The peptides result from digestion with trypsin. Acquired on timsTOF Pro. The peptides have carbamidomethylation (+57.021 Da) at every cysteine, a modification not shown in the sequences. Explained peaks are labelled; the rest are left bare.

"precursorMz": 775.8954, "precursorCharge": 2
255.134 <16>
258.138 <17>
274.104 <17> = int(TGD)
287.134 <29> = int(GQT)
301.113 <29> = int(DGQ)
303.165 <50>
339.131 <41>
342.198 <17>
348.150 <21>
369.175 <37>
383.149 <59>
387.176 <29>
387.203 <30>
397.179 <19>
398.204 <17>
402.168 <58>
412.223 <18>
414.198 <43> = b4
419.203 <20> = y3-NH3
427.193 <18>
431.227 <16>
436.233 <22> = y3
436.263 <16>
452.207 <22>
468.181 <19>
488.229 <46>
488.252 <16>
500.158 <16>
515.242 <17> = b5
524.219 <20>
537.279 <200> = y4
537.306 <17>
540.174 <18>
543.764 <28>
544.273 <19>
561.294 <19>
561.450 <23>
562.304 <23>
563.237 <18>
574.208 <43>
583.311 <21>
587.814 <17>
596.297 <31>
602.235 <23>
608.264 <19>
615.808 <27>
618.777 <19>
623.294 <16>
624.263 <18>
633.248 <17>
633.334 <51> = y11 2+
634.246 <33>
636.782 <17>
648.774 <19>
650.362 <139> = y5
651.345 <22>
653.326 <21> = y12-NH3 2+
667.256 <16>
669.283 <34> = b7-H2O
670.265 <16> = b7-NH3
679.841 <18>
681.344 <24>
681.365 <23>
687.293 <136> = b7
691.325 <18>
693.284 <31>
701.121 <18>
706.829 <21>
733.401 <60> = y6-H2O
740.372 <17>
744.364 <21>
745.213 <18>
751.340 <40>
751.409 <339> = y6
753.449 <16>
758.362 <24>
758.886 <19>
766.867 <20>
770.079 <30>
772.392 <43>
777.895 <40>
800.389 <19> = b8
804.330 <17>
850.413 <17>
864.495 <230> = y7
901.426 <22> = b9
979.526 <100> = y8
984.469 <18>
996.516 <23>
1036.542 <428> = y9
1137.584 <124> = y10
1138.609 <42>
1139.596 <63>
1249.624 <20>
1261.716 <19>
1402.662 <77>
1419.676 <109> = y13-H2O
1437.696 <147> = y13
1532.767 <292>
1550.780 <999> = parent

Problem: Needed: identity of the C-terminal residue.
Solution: R, that is, arginine.

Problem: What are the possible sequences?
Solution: LDGQTGDLTITNFR 99%

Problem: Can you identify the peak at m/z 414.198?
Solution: Ion b4 is the peak at m/z 414.198: the first 4 residues (LDGQ), charge 1+.

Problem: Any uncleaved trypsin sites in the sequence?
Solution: None were missed.